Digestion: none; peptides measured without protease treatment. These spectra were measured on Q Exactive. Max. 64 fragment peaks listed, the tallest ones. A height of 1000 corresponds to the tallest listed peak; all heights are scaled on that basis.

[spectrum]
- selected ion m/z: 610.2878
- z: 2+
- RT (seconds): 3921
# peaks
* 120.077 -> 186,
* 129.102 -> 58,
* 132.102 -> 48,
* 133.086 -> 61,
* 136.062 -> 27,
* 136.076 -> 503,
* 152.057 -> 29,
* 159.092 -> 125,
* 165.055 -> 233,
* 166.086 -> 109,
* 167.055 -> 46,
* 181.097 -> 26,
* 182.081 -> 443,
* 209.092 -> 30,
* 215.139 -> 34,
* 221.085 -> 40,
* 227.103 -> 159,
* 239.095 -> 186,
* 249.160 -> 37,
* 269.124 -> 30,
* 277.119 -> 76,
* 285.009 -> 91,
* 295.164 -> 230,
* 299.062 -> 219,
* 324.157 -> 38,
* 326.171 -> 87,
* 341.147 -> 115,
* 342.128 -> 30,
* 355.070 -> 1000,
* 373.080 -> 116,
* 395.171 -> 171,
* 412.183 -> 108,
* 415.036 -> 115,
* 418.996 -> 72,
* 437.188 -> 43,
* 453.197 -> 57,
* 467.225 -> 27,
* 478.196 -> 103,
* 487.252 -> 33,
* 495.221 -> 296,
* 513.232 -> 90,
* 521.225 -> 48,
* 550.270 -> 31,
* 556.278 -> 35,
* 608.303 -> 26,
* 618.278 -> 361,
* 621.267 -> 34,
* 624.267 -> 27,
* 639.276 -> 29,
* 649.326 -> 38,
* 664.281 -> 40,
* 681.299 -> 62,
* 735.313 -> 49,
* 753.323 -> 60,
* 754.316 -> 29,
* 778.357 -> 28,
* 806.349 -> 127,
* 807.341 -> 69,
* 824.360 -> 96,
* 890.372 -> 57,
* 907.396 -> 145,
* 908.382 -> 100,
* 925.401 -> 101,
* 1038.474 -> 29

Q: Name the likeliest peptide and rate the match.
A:
- EPWPENATLY (near certain)

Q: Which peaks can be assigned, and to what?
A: immonium Y (136.076) | immonium W (159.092) | y1+ (182.081) | b2-H2O+ (209.092) | b2+ (227.103) | y2+ (295.164) | internal PEN (341.147) | b3-H2O+ (395.171) | internal PENA (412.183) | internal PENAT (513.232) | b5-H2O+ (621.267) | b5+ (639.276) | b6-H2O+ (735.313) | b6+ (753.323) | b7-H2O+ (806.349) | b7-NH3+ (807.341) | b7+ (824.360) | b8-H2O+ (907.396) | b8-NH3+ (908.382) | b8+ (925.401) | b9+ (1038.474)

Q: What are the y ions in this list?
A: y1 and y2.

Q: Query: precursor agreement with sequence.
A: The expected m/z is 610.2851, making the error +4.4 ppm.

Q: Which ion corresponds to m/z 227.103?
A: Peak at m/z 227.103, assigned b2+: the first 2 residues (EP), charge 1+.